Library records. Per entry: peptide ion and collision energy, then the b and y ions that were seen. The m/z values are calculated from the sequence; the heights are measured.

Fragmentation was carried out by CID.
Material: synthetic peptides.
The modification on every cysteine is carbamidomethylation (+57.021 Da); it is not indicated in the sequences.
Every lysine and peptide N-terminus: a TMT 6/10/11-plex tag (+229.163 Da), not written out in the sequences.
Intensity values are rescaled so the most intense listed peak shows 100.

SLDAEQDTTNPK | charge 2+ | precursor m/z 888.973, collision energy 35
MZ:317.20; rel:9; assignment:b1
MZ:376.28; rel:12; assignment:y1
MZ:430.29; rel:10; assignment:b2
MZ:473.33; rel:98; assignment:y2
MZ:545.31; rel:100; assignment:b3
MZ:587.37; rel:14; assignment:y3
MZ:616.35; rel:11; assignment:b4
MZ:688.42; rel:12; assignment:y4
MZ:745.39; rel:30; assignment:b5
MZ:789.47; rel:72; assignment:y5
MZ:873.45; rel:14; assignment:b6
MZ:904.49; rel:14; assignment:y6
MZ:988.48; rel:74; assignment:b7
MZ:1032.55; rel:17; assignment:y7
MZ:1089.53; rel:8; assignment:b8
MZ:1161.59; rel:9; assignment:y8
MZ:1190.57; rel:11; assignment:b9
MZ:1232.63; rel:70; assignment:y9
MZ:1304.62; rel:53; assignment:b10
MZ:1347.66; rel:10; assignment:y10
MZ:1401.67; rel:2; assignment:b11
MZ:1460.74; rel:6; assignment:y11

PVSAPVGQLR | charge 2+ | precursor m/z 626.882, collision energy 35
MZ:288.20; rel:3; assignment:y2
MZ:327.22; rel:2; assignment:b1
MZ:416.26; rel:1; assignment:y3
MZ:426.29; rel:46; assignment:b2
MZ:473.28; rel:8; assignment:y4
MZ:513.32; rel:52; assignment:b3
MZ:572.35; rel:2; assignment:y5
MZ:584.36; rel:100; assignment:b4
MZ:669.40; rel:84; assignment:y6
MZ:681.41; rel:9; assignment:b5
MZ:740.44; rel:40; assignment:y7
MZ:780.48; rel:57; assignment:b6
MZ:827.47; rel:98; assignment:y8
MZ:837.50; rel:18; assignment:b7
MZ:926.54; rel:27; assignment:y9
MZ:965.56; rel:51; assignment:b8
MZ:1078.65; rel:33; assignment:b9

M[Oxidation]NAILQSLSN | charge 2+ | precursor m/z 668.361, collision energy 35
MZ:220.09; rel:26; assignment:y2
MZ:333.18; rel:10; assignment:y3
MZ:420.21; rel:42; assignment:y4
MZ:491.25; rel:3; assignment:b2
MZ:548.27; rel:39; assignment:y5
MZ:562.29; rel:19; assignment:b3
MZ:661.35; rel:26; assignment:y6
MZ:675.37; rel:52; assignment:b4
MZ:774.44; rel:10; assignment:y7
MZ:788.45; rel:55; assignment:b5
MZ:916.51; rel:100; assignment:b6
MZ:1003.54; rel:16; assignment:b7
MZ:1116.63; rel:77; assignment:b8

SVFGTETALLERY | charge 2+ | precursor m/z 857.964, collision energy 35
MZ:317.20; rel:69; assignment:b1
MZ:338.18; rel:38; assignment:y2
MZ:382.72; rel:8; assignment:y6++
MZ:416.27; rel:100; assignment:b2
MZ:433.24; rel:4; assignment:y7++
MZ:467.22; rel:69; assignment:y3
MZ:563.34; rel:92; assignment:b3
MZ:576.80; rel:6; assignment:y10++
MZ:580.31; rel:23; assignment:y4
MZ:620.36; rel:40; assignment:b4
MZ:650.33; rel:15; assignment:y11++
MZ:693.39; rel:27; assignment:y5
MZ:699.87; rel:8; assignment:y12++
MZ:721.41; rel:58; assignment:b5
MZ:764.43; rel:35; assignment:y6
MZ:767.43; rel:35; assignment:b12++
MZ:850.45; rel:94; assignment:b6
MZ:865.48; rel:29; assignment:y7
MZ:951.50; rel:42; assignment:b7
MZ:994.52; rel:25; assignment:y8
MZ:1022.54; rel:56; assignment:b8
MZ:1095.57; rel:17; assignment:y9
MZ:1135.62; rel:58; assignment:b9
MZ:1152.59; rel:56; assignment:y10
MZ:1248.70; rel:12; assignment:b10
MZ:1299.66; rel:52; assignment:y11
MZ:1377.75; rel:19; assignment:b11
MZ:1398.73; rel:25; assignment:y12

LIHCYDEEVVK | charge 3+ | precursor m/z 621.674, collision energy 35
MZ:297.20; rel:3; assignment:b3++
MZ:343.25; rel:3; assignment:b1
MZ:376.28; rel:54; assignment:y1
MZ:377.22; rel:22; assignment:b4++
MZ:416.75; rel:1; assignment:y5++
MZ:456.34; rel:7; assignment:b2
MZ:458.75; rel:8; assignment:b5++
MZ:474.27; rel:11; assignment:y6++
MZ:475.34; rel:96; assignment:y2
MZ:516.26; rel:54; assignment:b6++
MZ:555.80; rel:8; assignment:y7++
MZ:574.41; rel:42; assignment:y3
MZ:580.78; rel:60; assignment:b7++
MZ:593.40; rel:22; assignment:b3
MZ:645.31; rel:100; assignment:b8++
MZ:694.84; rel:76; assignment:b9++
MZ:703.46; rel:21; assignment:y4
MZ:704.34; rel:9; assignment:y9++
MZ:744.37; rel:24; assignment:b10++
MZ:753.43; rel:4; assignment:b4
MZ:760.88; rel:2; assignment:y10++
MZ:832.50; rel:14; assignment:y5
MZ:916.49; rel:2; assignment:b5
MZ:947.52; rel:12; assignment:y6
MZ:1031.52; rel:2; assignment:b6
MZ:1110.59; rel:2; assignment:y7

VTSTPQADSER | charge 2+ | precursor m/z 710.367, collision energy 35
MZ:304.16; rel:1; assignment:y2
MZ:329.24; rel:28; assignment:b1
MZ:391.19; rel:81; assignment:y3
MZ:401.69; rel:1; assignment:y7++
MZ:430.29; rel:12; assignment:b2
MZ:506.22; rel:6; assignment:y4
MZ:517.32; rel:12; assignment:b3
MZ:577.26; rel:3; assignment:y5
MZ:618.37; rel:54; assignment:b4
MZ:802.37; rel:41; assignment:y7
MZ:843.48; rel:15; assignment:b6
MZ:903.42; rel:10; assignment:y8
MZ:914.51; rel:9; assignment:b7
MZ:990.45; rel:19; assignment:y9
MZ:1029.54; rel:100; assignment:b8
MZ:1091.50; rel:73; assignment:y10
MZ:1116.57; rel:4; assignment:b9
MZ:1245.62; rel:24; assignment:b10

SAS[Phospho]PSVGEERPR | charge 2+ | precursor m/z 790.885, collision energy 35
MZ:272.17; rel:9; assignment:y2
MZ:317.20; rel:6; assignment:b1
MZ:388.24; rel:10; assignment:b2
MZ:421.73; rel:2; assignment:y7++
MZ:428.27; rel:22; assignment:y3
MZ:513.77; rel:2; assignment:y9++
MZ:555.24; rel:5; assignment:b3
MZ:557.32; rel:35; assignment:y4
MZ:632.79; rel:1; assignment:y11++
MZ:652.29; rel:2; assignment:b4
MZ:655.30; rel:8; assignment:b10++
MZ:686.36; rel:11; assignment:y5
MZ:703.83; rel:12; assignment:b11++
MZ:739.32; rel:7; assignment:b5
MZ:743.38; rel:100; assignment:y6
MZ:838.39; rel:4; assignment:b6
MZ:842.45; rel:12; assignment:y7
MZ:895.41; rel:4; assignment:b7
MZ:929.48; rel:2; assignment:y8
MZ:1024.45; rel:21; assignment:b8
MZ:1026.53; rel:75; assignment:y9
MZ:1153.50; rel:10; assignment:b9
MZ:1193.53; rel:7; assignment:y10
MZ:1264.57; rel:4; assignment:y11
MZ:1309.60; rel:9; assignment:b10
MZ:1406.65; rel:2; assignment:b11

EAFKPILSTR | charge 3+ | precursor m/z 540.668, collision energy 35
MZ:175.12; rel:63; assignment:y1
MZ:276.17; rel:2; assignment:y2
MZ:359.21; rel:17; assignment:b1
MZ:363.20; rel:5; assignment:y3
MZ:430.25; rel:11; assignment:b2
MZ:467.79; rel:100; assignment:b4++
MZ:476.28; rel:11; assignment:y4
MZ:516.32; rel:10; assignment:b5++
MZ:522.34; rel:59; assignment:y7++
MZ:572.86; rel:67; assignment:b6++
MZ:577.32; rel:10; assignment:b3
MZ:589.37; rel:2; assignment:y5
MZ:595.88; rel:17; assignment:y8++
MZ:629.40; rel:78; assignment:b7++
MZ:631.40; rel:54; assignment:y9++
MZ:672.92; rel:51; assignment:b8++
MZ:686.42; rel:49; assignment:y6
MZ:723.44; rel:51; assignment:b9++
MZ:934.58; rel:2; assignment:b4

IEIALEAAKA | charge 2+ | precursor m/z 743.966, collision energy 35
MZ:343.25; rel:17; assignment:b1
MZ:359.72; rel:7; assignment:y5++
MZ:416.26; rel:1; assignment:y6++
MZ:447.31; rel:17; assignment:y2
MZ:472.30; rel:52; assignment:b2
MZ:508.32; rel:2; assignment:y8++
MZ:518.35; rel:18; assignment:y3
MZ:572.84; rel:4; assignment:y9++
MZ:585.38; rel:35; assignment:b3
MZ:589.39; rel:39; assignment:y4
MZ:656.42; rel:43; assignment:b4
MZ:699.44; rel:100; assignment:b9++
MZ:718.43; rel:25; assignment:y5
MZ:769.50; rel:22; assignment:b5
MZ:831.51; rel:34; assignment:y6
MZ:898.54; rel:33; assignment:b6
MZ:902.55; rel:35; assignment:y7
MZ:969.58; rel:20; assignment:b7
MZ:1015.63; rel:33; assignment:y8
MZ:1040.62; rel:13; assignment:b8
MZ:1144.68; rel:31; assignment:y9

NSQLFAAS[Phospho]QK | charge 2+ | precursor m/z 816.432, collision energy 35
MZ:344.21; rel:24; assignment:b1
MZ:376.28; rel:83; assignment:y1
MZ:431.25; rel:15; assignment:b2
MZ:480.74; rel:2; assignment:y6++
MZ:504.33; rel:100; assignment:y2
MZ:559.30; rel:52; assignment:b3
MZ:601.31; rel:14; assignment:y8++
MZ:644.83; rel:65; assignment:y9++
MZ:671.33; rel:22; assignment:y3
MZ:672.39; rel:75; assignment:b4
MZ:742.37; rel:12; assignment:y4
MZ:819.46; rel:18; assignment:b5
MZ:890.49; rel:53; assignment:b6
MZ:960.48; rel:30; assignment:y6
MZ:961.53; rel:54; assignment:b7
MZ:1073.56; rel:12; assignment:y7
MZ:1201.62; rel:3; assignment:y8
MZ:1256.59; rel:16; assignment:b9
MZ:1288.65; rel:9; assignment:y9

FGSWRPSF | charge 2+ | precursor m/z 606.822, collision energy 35
MZ:253.12; rel:7; assignment:y2
MZ:350.17; rel:22; assignment:y3
MZ:377.24; rel:12; assignment:b1
MZ:418.71; rel:15; assignment:y7++
MZ:432.24; rel:100; assignment:b5++
MZ:434.26; rel:7; assignment:b2
MZ:480.77; rel:5; assignment:b6++
MZ:506.27; rel:7; assignment:y4
MZ:521.29; rel:20; assignment:b3
MZ:524.28; rel:37; assignment:b7++
MZ:692.35; rel:10; assignment:y5
MZ:707.37; rel:20; assignment:b4
MZ:779.38; rel:5; assignment:y6
MZ:836.40; rel:32; assignment:y7
MZ:863.47; rel:12; assignment:b5

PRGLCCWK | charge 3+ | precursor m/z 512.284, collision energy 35
MZ:188.64; rel:2; assignment:y1++
MZ:242.17; rel:4; assignment:b2++
MZ:270.68; rel:4; assignment:b3++
MZ:281.68; rel:6; assignment:y2++
MZ:327.22; rel:8; assignment:b1
MZ:361.70; rel:10; assignment:y3++
MZ:376.28; rel:100; assignment:y1
MZ:407.23; rel:14; assignment:b5++
MZ:441.71; rel:18; assignment:y4++
MZ:483.32; rel:49; assignment:b2
MZ:487.25; rel:45; assignment:b6++
MZ:498.25; rel:59; assignment:y5++
MZ:526.76; rel:5; assignment:y6++
MZ:540.35; rel:4; assignment:b3
MZ:562.36; rel:71; assignment:y2
MZ:580.29; rel:14; assignment:b7++
MZ:604.82; rel:3; assignment:y7++
MZ:653.43; rel:77; assignment:b4
MZ:722.39; rel:37; assignment:y3
MZ:813.46; rel:2; assignment:b5
MZ:882.42; rel:8; assignment:y4
MZ:973.49; rel:2; assignment:b6
MZ:1052.52; rel:3; assignment:y6
MZ:1159.57; rel:2; assignment:b7